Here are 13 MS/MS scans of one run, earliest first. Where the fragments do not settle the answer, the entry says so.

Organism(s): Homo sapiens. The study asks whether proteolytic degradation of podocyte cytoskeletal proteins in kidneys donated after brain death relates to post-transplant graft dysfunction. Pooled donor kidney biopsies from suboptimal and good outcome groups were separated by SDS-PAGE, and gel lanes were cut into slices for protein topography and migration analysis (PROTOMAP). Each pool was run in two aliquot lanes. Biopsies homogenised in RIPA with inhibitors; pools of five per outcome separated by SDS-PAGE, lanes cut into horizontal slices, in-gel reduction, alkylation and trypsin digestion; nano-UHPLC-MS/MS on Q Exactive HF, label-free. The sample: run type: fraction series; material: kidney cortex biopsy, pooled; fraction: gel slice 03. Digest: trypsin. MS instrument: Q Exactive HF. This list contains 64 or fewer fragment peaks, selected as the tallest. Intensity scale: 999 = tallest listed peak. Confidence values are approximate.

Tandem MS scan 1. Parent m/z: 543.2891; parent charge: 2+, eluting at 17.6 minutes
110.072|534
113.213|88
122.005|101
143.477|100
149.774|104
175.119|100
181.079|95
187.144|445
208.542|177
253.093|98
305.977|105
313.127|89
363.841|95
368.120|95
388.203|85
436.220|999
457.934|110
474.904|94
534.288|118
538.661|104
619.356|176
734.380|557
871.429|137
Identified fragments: imm. H 110.072 | y1 175.119 | a2 187.144 | internal-HD 253.093 | y7 2+ 436.220 | precursor-H2O 2+ 534.288 | y5 619.356 | y6 734.380 | y7 871.429
Interpretation: TIHDSTKQR
Estimated probability: 99%
Modified residues: none; Elemental formula: C44H76N16O16; Cleavages seen: 4 of 8; Protein match: Intermembrane lipid transfer protein VPS13C (VPS13C, Q709C8); Protein's organism: Homo sapiens

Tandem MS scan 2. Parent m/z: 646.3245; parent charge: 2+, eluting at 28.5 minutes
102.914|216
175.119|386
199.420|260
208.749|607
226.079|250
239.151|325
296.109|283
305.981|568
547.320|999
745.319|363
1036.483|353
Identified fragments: y1 175.119 | b2-NH3 239.151 | y5 547.320 | b6 745.319 | y9 1036.483
Interpretation: VRDVC(+57.02)DSIATR
Estimated probability: 90%
Modified residues: carbamidomethylation on C5; Elemental formula: C51H90N18O19S; Cleavages seen: 3 of 10; Protein match: Unconventional myosin-VIIb (MYO7B, Q6PIF6); Protein's organism: Homo sapiens

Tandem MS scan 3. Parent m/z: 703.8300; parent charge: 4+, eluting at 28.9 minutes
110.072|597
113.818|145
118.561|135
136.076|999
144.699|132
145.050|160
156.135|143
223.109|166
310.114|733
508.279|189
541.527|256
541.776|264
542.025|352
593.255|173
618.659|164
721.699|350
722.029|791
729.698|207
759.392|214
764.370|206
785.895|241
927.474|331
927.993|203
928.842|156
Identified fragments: none
Interpretation: unassigned

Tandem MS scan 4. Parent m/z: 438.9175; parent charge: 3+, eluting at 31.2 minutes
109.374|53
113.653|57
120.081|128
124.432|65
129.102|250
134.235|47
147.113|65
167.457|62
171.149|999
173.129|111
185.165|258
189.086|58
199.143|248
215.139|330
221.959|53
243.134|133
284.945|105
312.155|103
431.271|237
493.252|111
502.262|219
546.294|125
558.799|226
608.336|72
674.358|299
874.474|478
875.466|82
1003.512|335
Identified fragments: y1-H2O 129.102 | y1 147.113 | a2 171.149 | b2 199.143 | internal-IE-CO 215.139 | internal-IE 243.134 | y3 431.271 | y8-H2O 2+ 493.252 | y8 2+ 502.262 | y4 546.294 | y9 2+ 558.799 | y10 2+ 608.336 | y5 674.358 | y7 874.474 | y8 1003.512
Interpretation: VVIESLQDRQK
Estimated probability: 99%
Modified residues: none; Elemental formula: C56H99N17O19; Cleavages seen: 8 of 10; Protein match: Collagen alpha-1(XIV) chain (COL14A1, Q05707); Protein's organism: Homo sapiens

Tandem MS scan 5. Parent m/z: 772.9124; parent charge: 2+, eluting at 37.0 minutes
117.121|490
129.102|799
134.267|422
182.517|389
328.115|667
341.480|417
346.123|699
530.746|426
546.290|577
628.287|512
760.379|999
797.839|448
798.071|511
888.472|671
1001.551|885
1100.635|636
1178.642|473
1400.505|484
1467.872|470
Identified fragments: y1-H2O 129.102 | b3-H2O 328.115 | b3 346.123 | y5 546.290 | y7 760.379 | y8 888.472 | y9 1001.551 | y10 1100.635
Interpretation: ETDVVLKVDAQEAK
Estimated probability: 90%
Modified residues: none; Elemental formula: C66H113N17O25; Cleavages seen: 6 of 13; Protein match: A-kinase anchor protein 12 (AKAP12, Q02952); Protein's organism: Homo sapiens

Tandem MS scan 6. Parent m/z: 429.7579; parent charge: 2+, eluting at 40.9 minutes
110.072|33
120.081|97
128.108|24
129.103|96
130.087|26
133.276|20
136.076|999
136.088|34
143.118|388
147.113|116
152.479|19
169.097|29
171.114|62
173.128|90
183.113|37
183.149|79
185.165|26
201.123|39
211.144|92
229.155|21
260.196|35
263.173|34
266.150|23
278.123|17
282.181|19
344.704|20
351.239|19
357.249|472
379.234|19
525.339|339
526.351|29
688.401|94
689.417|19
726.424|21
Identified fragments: y1-H2O 129.103 | y1-NH3 130.087 | imm. Y 136.076 | a2 143.118 | y1 147.113 | internal-PA 169.097 | b2 171.114 | internal-PL-CO 183.149 | internal-PL 211.144 | y2 260.196 | y5 2+ 263.173 | internal-PAP 266.150 | internal-APL 282.181 | y6 2+ 344.704 | y3 357.249 | internal-PAPL 379.234 | y5 525.339 | y6 688.401
Interpretation: GLYPAPLK
Estimated probability: 99%
Modified residues: none; Elemental formula: C42H67N9O10; Cleavages seen: 5 of 7; Protein match: Trifunctional enzyme subunit alpha, mitochondrial (HADHA, P40939); Protein's organism: Homo sapiens

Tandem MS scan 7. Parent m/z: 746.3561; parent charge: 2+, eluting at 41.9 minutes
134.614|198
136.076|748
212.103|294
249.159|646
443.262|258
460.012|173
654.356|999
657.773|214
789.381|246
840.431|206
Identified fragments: imm. Y 136.076 | internal-PN 212.103 | a2 249.159 | y4 443.262 | y6 654.356 | y7 840.431
Interpretation: IYNC(+57.02)TWPNPAQK
Estimated probability: 90%
Modified residues: carbamidomethylation on C4; Elemental formula: C67H98N18O19S; Cleavages seen: 3 of 11; Protein match: Inositol 1,4,5-trisphosphate-gated calcium channel ITPR2 (ITPR2, Q14571); Protein's organism: Homo sapiens

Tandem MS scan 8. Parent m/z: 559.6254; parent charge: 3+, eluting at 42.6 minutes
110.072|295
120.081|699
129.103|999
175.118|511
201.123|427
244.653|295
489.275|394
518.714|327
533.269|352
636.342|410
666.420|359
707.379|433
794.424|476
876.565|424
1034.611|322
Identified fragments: imm. F 120.081 | y1 175.118 | internal-TV 201.123 | y4 489.275 | y5 636.342 | y6 707.379
Interpretation: QLDKDSPVSAFTVNR
Estimated probability: 90%
Modified residues: none; Elemental formula: C72H117N21O25; Cleavages seen: 4 of 14; Protein match: Laminin subunit alpha-1 (LAMA1, P25391); Protein's organism: Homo sapiens

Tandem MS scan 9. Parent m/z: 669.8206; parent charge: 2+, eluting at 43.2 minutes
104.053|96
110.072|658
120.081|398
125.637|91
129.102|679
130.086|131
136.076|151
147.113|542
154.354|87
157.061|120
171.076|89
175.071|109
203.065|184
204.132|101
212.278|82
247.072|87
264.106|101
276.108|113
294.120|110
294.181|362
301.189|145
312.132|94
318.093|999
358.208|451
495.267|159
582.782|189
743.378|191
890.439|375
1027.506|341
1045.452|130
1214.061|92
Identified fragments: imm. H 110.072 | imm. F 120.081 | y1-H2O 129.102 | y1-NH3 130.086 | y1 147.113 | b2-H2O 157.061 | b2 175.071 | b3-H2O 294.120 | y2 294.181 | b3 312.132 | y10 2+ 582.782 | y9 1027.506 | b10 1045.452
Interpretation: SSHGSAFELEFK
Estimated probability: 90%
Modified residues: none; Elemental formula: C60H87N15O20; Cleavages seen: 4 of 11; Protein match: Cubilin (CUBN, O60494); Protein's organism: Homo sapiens
Another precursor seems to contribute: SDDMFTFHGPGK, charge 2, m/z 669.79; its peaks: b2 203.065 | y2 204.132 | b3 318.093 | y4 358.208 | y5 495.267 | y7 743.378

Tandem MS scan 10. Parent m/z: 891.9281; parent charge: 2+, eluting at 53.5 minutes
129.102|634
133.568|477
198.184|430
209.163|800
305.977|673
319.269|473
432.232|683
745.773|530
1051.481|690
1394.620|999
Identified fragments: y3 432.232 | y8 1051.481 | y11 1394.620
Interpretation: M(+15.99)KLNTQEIFDDWAR
Estimated probability: 60%

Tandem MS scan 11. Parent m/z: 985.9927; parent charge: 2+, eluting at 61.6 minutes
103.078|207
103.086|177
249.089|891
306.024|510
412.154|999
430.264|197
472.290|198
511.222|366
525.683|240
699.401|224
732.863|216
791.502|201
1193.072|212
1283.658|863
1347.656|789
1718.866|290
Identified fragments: b2 249.089 | b3 412.154 | y4 472.290 | b4 511.222 | y13 1347.656
Interpretation: TM(+15.99)YVLPFSM(+15.99)GPVGSPLSR
Estimated probability: 90%
Modified residues: oxidation on M2 and oxidation on M9; Elemental formula: C88H139N21O26S2; Cleavages seen: 5 of 17; Protein match: Phosphoenolpyruvate carboxykinase [GTP], mitochondrial (PCK2, Q16822); Protein's organism: Homo sapiens

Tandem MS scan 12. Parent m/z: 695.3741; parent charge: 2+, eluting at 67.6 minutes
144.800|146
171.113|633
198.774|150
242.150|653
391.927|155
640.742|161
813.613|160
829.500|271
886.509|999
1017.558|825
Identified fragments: b2 171.113 | b3 242.150 | y7 829.500 | y8 886.509 | y9 1017.558
Interpretation: LGAMMGPLILMSR
Estimated probability: 90%
Modified residues: none; Elemental formula: C60H108N16O15S3; Cleavages seen: 5 of 12; Protein match: Solute carrier family 22 member 11 (SLC22A11, Q9NSA0); Protein's organism: Homo sapiens

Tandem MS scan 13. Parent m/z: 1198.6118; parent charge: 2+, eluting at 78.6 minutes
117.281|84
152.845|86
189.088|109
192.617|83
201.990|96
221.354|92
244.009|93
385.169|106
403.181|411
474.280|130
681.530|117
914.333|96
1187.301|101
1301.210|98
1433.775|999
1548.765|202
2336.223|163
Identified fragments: b2 189.088 | b4-H2O 385.169 | b4 403.181 | y3 474.280 | y12 1433.775
Interpretation: STVDVAFQDPSAVYSELILWR
Estimated probability: 60%